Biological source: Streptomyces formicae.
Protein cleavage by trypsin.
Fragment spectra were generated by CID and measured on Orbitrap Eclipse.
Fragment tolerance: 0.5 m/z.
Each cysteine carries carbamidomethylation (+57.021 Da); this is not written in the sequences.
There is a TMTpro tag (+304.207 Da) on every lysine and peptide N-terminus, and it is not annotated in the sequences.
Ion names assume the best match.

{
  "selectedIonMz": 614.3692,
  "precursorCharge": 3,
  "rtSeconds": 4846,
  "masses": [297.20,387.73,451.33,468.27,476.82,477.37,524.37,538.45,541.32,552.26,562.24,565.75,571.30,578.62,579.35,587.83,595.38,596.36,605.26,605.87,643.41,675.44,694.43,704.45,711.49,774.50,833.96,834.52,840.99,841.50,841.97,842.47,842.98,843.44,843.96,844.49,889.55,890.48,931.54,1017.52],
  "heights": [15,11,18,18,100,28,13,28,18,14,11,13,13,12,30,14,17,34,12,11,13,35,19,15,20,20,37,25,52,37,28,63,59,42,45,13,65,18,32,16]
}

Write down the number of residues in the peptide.
Residue count: 14.

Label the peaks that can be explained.
m/z 541.32: y4
m/z 711.49: y6 +VA
m/z 476.82: y8(2+) +QI
m/z 704.45: y13(2+)
m/z 562.24: b3 +EAG
m/z 675.44: b4 +L
m/z 774.50: b5 +V
m/z 889.55: b6 +D
m/z 1017.52: b7 +Q
m/z 565.75: b8(2+) +I
m/z 833.96: b13(2+)
m/z 524.37: y4-17
m/z 595.38: y5-17
m/z 694.43: y6-17
m/z 890.48: b6 isotope

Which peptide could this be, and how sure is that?
1) EAGLVDQIVAPLRR | high